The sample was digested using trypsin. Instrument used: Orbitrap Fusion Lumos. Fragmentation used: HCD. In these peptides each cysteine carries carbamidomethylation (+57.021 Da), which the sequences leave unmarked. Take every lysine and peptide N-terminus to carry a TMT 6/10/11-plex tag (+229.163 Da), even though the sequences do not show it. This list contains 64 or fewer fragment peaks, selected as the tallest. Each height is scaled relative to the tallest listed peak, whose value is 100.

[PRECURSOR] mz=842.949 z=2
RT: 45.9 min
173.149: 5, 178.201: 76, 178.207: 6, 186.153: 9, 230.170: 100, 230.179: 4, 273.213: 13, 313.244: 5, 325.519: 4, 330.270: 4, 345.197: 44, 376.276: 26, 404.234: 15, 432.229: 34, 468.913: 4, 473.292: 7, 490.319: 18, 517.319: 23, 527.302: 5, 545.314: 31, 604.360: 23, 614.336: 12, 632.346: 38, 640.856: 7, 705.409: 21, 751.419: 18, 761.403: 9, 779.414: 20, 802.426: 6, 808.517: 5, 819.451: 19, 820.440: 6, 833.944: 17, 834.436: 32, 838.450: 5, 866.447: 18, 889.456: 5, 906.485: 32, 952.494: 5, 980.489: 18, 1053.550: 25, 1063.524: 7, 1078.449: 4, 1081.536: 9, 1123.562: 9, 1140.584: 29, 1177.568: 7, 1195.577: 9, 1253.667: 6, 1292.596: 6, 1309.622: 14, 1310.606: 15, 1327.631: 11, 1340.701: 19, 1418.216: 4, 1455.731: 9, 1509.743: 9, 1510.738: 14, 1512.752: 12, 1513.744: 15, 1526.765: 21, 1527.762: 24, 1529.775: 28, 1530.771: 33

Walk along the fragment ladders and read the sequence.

The 2+ precursor ion, m/z 842.949, has neutral mass 1683.883 Da.

y series, C-terminal end first, starting from the mass of water plus a proton (19.018):
y1 376.276: +357.258 = K(+229.16)
y2 490.319: +114.043 = N
y3 604.360: +114.041 = N
y4 705.409: +101.049 = T
y5 819.451: +114.042 = N
y6 906.485: +87.034 = S
y7 1053.550: +147.065 = F
y8 1140.584: +87.034 = S
y9 1253.667: +113.083 = L/I
y10 1340.701: +87.034 = S
Whole peptide (MH+) minus the last y ion: 344.19 = D with the terminal +229.16

Start at 1.007 (a proton) and follow the b series from the N-terminus:
b1 345.197: +344.190 = D with the terminal +229.16
b2 432.229: +87.032 = S
b3 545.314: +113.085 = L/I
b4 632.346: +87.032 = S
b5 779.414: +147.068 = F
b6 866.447: +87.033 = S
b7 980.489: +114.042 = N
b8 1081.536: +101.047 = T
b9 1195.577: +114.041 = N
b10 1309.622: +114.045 = N
Final b -> MH+ less water: 357.26 = K(+229.16)

So the match is DSLSFSNTNNK, and its mass works out to 1683.883 Da. Telling L from I takes more than these masses.

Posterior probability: 99%
Peak labels:
230.170,tag ion
345.197,b1+
632.346,b4+
432.229,b2+
906.485,y6+
834.436,prec-NH3++
545.314,b3+
1140.584,y8+
376.276,y1+
1053.550,y7+
517.319,a3+
604.360,y3+
705.409,y4+
779.414,b5+
1340.701,y10+
819.451,y5+
490.319,y2+
751.419,a5+
866.447,b6+
980.489,b7+
833.944,prec-H2O++
404.234,a2+
1309.622,b10+
614.336,b4-H2O+
1123.562,y8-NH3+
1195.577,b9+
1081.536,b8+
761.403,b5-H2O+
473.292,y2-NH3+
1177.568,b9-H2O+
1063.524,b8-H2O+
802.426,y5-NH3+
1292.596,b10-NH3+
1253.667,y9+
838.450,a6+
952.494,a7+
527.302,b3-H2O+
889.456,y6-NH3+